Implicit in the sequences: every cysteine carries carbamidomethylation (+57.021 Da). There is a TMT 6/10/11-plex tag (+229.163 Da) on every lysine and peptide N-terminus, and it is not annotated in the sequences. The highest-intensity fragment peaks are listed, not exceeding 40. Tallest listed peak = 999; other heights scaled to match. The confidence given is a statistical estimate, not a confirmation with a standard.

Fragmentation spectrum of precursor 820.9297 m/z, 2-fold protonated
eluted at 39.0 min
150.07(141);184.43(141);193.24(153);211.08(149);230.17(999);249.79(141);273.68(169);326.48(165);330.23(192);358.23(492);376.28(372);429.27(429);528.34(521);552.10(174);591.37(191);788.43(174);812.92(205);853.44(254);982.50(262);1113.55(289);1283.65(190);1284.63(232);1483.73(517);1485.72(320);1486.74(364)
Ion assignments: 376.28 [y1 +K], 591.37 [y3 +SQ], 853.44 [y5 +MM], 982.50 [y6 +E], 1113.55 [y7 +M], 1283.65 [y9 +AV], 358.23 [b1 +Q], 429.27 [b2 +A], 528.34 [b3 +V], 788.43 [b5 +ME], 330.23 [a1], 230.17 [whole tag]
Candidate: QAVMEMMSQK (prob. 0.99)
Mods: only the fixed ones
Molecular formula: C63[13C]8H123N15[15N]2O20S3
Mass error: -3.2 ppm
Bonds covered: 7 of 9
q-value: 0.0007
Residues the ladder does not order: S8-Q9

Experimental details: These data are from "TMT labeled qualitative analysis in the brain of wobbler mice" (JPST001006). Sample from Mus musculus. Sample details: material: brain; tmt mix: wobbler and wild type; fraction: 5. Digest: trypsin. For these measurements the instrument was Q Exactive.